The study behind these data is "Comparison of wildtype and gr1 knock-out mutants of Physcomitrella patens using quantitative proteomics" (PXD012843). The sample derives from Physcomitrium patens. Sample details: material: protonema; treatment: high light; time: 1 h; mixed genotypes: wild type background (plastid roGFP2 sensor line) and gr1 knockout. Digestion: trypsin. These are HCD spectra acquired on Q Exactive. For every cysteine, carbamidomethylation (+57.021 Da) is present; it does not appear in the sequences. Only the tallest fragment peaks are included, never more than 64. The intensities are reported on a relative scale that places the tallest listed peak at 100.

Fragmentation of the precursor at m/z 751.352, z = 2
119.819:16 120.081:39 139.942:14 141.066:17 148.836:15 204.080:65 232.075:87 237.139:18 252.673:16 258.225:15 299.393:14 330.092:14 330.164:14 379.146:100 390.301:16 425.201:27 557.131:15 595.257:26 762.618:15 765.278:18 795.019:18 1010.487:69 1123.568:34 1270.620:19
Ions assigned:
425.201  y3+ +YDK
1010.487  y9+
1123.568  y10+ +L
1270.620  y11+ +F
232.075  b2+ +CA
379.146  b3+ +F
204.080  a2+
330.164  DTL internal
120.081  Imm-F
First choice: CAFLGAQDTLYDK
How sure: 90%
Not ruled out: none
Modifications: only the fixed ones
Formula: C66H100N16O22S
Explained intensity: 65%
Bonds covered: 4 of 12
Measured neutral mass: 1500.689 Da